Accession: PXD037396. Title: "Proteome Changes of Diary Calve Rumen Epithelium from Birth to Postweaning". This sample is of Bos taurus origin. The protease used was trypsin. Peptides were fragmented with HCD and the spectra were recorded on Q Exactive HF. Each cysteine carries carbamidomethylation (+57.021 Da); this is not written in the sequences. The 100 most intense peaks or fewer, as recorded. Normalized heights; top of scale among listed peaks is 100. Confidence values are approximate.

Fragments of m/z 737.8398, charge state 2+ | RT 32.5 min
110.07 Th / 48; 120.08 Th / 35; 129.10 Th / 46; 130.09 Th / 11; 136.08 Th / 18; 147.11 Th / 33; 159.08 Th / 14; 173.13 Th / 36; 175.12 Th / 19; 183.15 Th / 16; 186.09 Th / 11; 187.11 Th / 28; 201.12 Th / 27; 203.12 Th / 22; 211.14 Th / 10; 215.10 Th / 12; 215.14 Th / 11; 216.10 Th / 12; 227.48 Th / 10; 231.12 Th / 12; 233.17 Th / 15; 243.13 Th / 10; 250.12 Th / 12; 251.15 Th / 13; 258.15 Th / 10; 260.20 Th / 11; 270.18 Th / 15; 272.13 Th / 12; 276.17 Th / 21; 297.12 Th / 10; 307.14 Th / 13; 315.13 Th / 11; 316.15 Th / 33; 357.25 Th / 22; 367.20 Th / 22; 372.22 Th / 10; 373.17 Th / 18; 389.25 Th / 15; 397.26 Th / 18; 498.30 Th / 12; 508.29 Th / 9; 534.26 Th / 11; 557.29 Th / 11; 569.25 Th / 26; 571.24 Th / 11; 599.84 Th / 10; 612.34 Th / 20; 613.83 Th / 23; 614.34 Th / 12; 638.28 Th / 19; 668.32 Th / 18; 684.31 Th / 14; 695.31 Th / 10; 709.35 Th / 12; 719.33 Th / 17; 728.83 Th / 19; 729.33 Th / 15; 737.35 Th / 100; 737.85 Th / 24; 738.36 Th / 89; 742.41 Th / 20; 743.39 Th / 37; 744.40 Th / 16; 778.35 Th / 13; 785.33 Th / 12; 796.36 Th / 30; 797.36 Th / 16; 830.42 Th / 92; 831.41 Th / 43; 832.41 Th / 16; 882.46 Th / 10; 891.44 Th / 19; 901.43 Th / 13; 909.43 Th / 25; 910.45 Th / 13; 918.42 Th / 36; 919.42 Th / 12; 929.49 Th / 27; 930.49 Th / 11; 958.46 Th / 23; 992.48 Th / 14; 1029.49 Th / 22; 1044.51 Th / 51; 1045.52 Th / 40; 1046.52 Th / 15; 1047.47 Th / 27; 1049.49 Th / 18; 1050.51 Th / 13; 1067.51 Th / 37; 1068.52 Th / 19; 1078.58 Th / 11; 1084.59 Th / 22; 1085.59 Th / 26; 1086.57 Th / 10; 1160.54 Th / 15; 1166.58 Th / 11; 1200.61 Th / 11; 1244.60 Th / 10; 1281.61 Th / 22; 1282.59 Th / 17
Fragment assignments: 129.10 y1-H2O | 130.09 y1-NH3 | 136.08 immonium Y | 147.11 y1 | 186.09 b2 | 297.12 b3-H2O | 315.13 b3 | 367.20 y3 | 569.25 y5 | 668.32 y6 | 728.83 prec-H2O^2 | 729.33 prec-H2O^2+i | 918.42 y8 | 919.42 y8+i | 1047.47 y9 | 1160.54 y10
Top hit: QGELESYVSDGYK
Probability: 0.99
Chemical formula: C64H95N15O25 | Error: +1.8 ppm | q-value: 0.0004 | From protein: BAR/IMD domain-containing adapter protein 2 (BAIAP2, Q5EAD0) | Protein positions: 172-184 | Species: Bos taurus | Order not fixed by the main ion series: Q1-G2, S6-Y7, S9-D10, G11-Y12